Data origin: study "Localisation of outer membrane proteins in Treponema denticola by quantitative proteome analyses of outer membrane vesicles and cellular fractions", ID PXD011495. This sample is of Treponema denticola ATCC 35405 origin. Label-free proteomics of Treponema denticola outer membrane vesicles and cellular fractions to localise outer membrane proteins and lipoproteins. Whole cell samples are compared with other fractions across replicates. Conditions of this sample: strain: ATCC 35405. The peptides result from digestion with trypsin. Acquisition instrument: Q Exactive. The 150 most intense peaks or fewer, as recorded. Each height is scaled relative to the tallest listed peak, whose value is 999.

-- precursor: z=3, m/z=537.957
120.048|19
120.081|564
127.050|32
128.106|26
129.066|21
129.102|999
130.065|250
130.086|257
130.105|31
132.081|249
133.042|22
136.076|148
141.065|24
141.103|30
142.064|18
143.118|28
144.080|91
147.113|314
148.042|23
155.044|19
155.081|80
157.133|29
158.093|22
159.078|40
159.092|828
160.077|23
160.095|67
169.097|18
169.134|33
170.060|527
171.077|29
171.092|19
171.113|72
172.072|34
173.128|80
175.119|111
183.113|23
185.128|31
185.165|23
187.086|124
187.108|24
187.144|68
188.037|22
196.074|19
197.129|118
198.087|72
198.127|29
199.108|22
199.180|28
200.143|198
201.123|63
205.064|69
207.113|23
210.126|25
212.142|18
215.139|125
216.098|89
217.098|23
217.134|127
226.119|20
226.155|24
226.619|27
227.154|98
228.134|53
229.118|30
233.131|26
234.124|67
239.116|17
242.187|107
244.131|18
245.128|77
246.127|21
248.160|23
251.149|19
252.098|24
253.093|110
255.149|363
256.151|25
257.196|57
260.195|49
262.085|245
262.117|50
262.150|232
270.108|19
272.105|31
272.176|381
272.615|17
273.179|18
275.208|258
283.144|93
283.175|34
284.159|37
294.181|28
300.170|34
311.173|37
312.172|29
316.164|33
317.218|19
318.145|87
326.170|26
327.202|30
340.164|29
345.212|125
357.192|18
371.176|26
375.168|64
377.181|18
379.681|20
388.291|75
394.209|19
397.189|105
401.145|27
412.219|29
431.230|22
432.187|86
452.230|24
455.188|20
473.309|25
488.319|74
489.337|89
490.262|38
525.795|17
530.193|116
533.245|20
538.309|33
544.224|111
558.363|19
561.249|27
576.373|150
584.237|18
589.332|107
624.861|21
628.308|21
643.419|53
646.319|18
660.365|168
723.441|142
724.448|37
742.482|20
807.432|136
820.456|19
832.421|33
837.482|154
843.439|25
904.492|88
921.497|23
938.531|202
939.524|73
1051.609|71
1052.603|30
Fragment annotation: 147.11 = y1 +K, 275.21 = y2 +K, 388.29 = y3 +I, 489.34 = y4 +T, 576.37 = y5 +S, 723.44 = y6 +F, 837.48 = y7 +N, 938.53 = y8 +T, 1051.61 = y9 +L, 300.17 = b2 +WL, 357.19 = b3 +G, 561.25 = b5 +GM[+15.9949], 129.10 = y1-H2O, 130.09 = y1-NH3, 257.20 = y2-H2O, 558.36 = y5-H2O, 820.46 = y7-NH3, 921.50 = y8-NH3, 272.18 = a2, 228.13 = int LGG, 262.09 = int GGM[+15.9949], 375.17 = int LGGM[+15.9949], 120.08 = imm(F), 159.09 = imm(W), 130.11 = y1-H2O isotope, 160.10 = imm(W) isotope, 273.18 = a2 isotope, 724.45 = y6 isotope
Assignment: WLGGM[+15.9949]LTNFSTIKK (0.99)
Share of listed intensity explained: 42%
Bond coverage: 11 of 13
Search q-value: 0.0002
From protein: Small ribosomal subunit protein uS2 (rpsB, Q73K75)
Position in protein: 96-109